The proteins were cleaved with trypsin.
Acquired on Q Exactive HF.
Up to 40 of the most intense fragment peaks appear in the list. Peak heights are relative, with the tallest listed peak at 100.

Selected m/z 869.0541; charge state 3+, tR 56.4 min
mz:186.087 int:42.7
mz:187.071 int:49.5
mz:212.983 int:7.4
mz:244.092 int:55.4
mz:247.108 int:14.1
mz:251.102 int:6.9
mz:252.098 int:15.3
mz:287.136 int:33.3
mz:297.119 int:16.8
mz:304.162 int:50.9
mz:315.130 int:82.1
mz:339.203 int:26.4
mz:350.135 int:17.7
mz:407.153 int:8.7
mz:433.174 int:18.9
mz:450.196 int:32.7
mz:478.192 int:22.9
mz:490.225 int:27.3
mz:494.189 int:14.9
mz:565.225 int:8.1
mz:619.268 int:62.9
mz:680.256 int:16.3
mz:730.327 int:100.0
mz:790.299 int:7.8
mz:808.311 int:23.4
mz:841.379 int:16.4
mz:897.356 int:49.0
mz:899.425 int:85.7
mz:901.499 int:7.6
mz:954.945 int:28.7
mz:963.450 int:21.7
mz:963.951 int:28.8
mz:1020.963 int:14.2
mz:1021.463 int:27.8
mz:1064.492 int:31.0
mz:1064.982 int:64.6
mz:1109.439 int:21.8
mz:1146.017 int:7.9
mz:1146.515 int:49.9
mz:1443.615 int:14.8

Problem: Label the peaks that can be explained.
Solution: y2 = 304.162, y4 = 490.225, y5 = 619.268, y7 = 897.356, y9 = 1109.439, y12^2 = 730.327, y15^2 = 899.425, y16^2 = 963.450, y17^2 = 1020.963, y18^2 = 1064.492, y19^2 = 1146.017, b3 = 186.087, b4 = 315.130, b5 = 478.192, b6 = 565.225, b7 = 680.256, b8 = 808.311, b11 = 1146.515, y2-NH3 = 287.136, y16-NH3^2 = 954.945, b4-H2O = 297.119, b8-H2O = 790.299, a5 = 450.196, int(GE) = 187.071, int(DQ) = 244.092, int(YS) = 251.102, int(QPL) = 339.203, int(GEY) = 350.135, int(GGEY) = 407.153, int(YSDQ) = 494.189, y16^2+i = 963.951, y17^2+i = 1021.463

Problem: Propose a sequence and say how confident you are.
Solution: AGGEYSDQPLQPPRPDYDEGEER
Certainty: 99%

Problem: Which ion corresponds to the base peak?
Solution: m/z 730.327: y12^2, the last 12 residues (PPRPDYDEGEER), charge 2+.

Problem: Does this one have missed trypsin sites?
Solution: None present.

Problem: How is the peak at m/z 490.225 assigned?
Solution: That peak, m/z 490.225, is y4: the last 4 residues (GEER), charge 1+.